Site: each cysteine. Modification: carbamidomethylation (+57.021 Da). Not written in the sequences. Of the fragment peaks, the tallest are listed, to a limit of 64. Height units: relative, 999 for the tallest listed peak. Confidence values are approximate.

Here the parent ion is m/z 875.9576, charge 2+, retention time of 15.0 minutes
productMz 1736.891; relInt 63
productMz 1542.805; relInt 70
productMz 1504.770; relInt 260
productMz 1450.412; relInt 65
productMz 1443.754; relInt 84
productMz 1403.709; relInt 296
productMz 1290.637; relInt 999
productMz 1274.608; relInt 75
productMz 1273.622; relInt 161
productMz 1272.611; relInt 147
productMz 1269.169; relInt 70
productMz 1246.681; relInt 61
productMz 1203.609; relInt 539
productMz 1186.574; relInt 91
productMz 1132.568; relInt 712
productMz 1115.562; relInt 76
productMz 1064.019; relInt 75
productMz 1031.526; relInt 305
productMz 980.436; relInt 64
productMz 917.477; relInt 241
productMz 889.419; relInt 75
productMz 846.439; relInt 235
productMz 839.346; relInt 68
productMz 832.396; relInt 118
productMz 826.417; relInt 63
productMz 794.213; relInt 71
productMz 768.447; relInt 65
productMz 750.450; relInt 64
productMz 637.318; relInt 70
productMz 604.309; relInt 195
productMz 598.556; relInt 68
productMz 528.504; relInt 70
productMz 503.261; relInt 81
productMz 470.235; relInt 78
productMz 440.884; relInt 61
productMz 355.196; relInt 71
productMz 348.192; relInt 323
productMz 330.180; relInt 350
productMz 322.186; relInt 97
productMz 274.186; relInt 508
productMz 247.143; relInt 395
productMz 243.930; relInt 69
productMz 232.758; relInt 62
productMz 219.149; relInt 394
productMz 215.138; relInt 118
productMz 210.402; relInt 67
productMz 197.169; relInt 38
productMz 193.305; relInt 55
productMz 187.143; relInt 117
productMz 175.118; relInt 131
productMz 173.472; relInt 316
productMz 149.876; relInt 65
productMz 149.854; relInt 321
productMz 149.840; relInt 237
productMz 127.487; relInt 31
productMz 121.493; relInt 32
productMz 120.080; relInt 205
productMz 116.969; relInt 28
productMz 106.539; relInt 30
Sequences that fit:
- FVTLSATNAK(gg)TNDVR | 99%
Modifications: a diglycine remnant of ubiquitin on K10
Calculated monoisotopic mass: 1749.9010 Da
Precursor mass error: -0.2 ppm
Matched intensity: 69%
Bonds covered: 12 of 14
Protein: ATPase WRNIP1 (Wrnip1, Q91XU0)
Species: Mus musculus
Neutral mass: 1749.901 Da
Order taken from the database: F1-V2, N12-D13
Fragment annotation:
175.118 → y1
274.186 → y2
503.261 → y4
604.309 → y5
846.439 → y6
917.477 → y7
1031.526 → y8
1132.568 → y9
1203.609 → y10
1290.637 → y11
1403.709 → y12
1504.770 → y13
247.143 → b2
348.192 → b3
1186.574 → y10-NH3
1272.611 → y11-H2O
1273.622 → y11-NH3
330.180 → b3-H2O
219.149 → a2
187.143 → internal TL-CO
215.138 → internal TL
120.080 → immonium F

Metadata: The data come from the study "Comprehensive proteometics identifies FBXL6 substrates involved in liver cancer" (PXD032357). The sample was obtained from Mus musculus. Peptides were produced with trypsin as the protease. Recorded with HCD fragmentation (instrument: Orbitrap Fusion).